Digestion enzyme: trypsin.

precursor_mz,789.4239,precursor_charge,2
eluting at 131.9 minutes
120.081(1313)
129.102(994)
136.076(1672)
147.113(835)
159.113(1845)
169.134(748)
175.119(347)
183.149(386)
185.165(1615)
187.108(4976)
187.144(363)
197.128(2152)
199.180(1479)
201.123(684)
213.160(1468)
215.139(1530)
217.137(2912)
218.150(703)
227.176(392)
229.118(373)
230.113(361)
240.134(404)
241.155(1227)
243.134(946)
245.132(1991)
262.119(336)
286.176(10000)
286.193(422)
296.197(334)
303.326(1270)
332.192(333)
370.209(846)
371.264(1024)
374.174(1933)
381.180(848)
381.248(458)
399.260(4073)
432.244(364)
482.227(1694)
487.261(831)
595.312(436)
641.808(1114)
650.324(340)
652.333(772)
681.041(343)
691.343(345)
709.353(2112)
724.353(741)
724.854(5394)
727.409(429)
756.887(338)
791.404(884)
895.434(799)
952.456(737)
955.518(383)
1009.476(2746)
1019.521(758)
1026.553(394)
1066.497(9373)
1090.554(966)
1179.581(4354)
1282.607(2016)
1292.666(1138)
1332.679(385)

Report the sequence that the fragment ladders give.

The neutral mass of the precursor (m/z 789.4239, 2+) is 1576.833 Da.

From a start of water plus a proton (19.018), the y ions read from the C-terminal end:
y1 147.113: +128.095 = K
y2 218.150: +71.037 = A
y3 381.180: +163.030 = M(+31.99)
y4 482.227: +101.047 = T
y5 595.312: +113.085 = L/I
y6 652.333: +57.021 = G
y7 709.353: +57.020 = G
y8 895.434: +186.081 = W
y9 952.456: +57.022 = G
y10 1009.476: +57.020 = G
y11 1066.497: +57.021 = G
y12 1179.581: +113.084 = L/I
y13 1292.666: +113.085 = L/I
Whole peptide (MH+) minus the last y ion: 285.17 = an unassigned stretch

b ions in order from the N-terminus, measured from a proton (1.007):
b2 187.108: +186.101 = a gap that could be S + V
b3 286.176: +99.068 = V
b4 399.260: +113.084 = L/I

These steps get as far as {186.101}VLLGGGWGGLTM[Dioxidation]AK, leaving the gaps open. Mass does not tell L from I, so L stands for either.

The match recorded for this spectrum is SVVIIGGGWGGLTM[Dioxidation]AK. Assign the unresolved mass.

The gap of 186.101 is SV, calculated 186.100.
Its calculated mass is 1576.828 Da, and the precursor gives 1576.833.

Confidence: 0.90
Peak annotations:
286.176	b3
1066.497	y11
187.108	b2
1179.581	y12
399.260	b4
1009.476	y10
197.128	internal LT-18
709.353	y7
159.113	a2
482.227	y4
185.165	internal VI-28
215.139	internal LT
199.180	internal II-28
213.160	internal VI
1292.666	y13
371.264	a4
129.102	y1-18
381.180	y3
147.113	y1
895.434	y8
652.333	y6
952.456	y9
218.150	y2
201.123	y2-17
381.248	b4-18
595.312	y5
227.176	internal II
187.144	internal LT-28
691.343	y7-18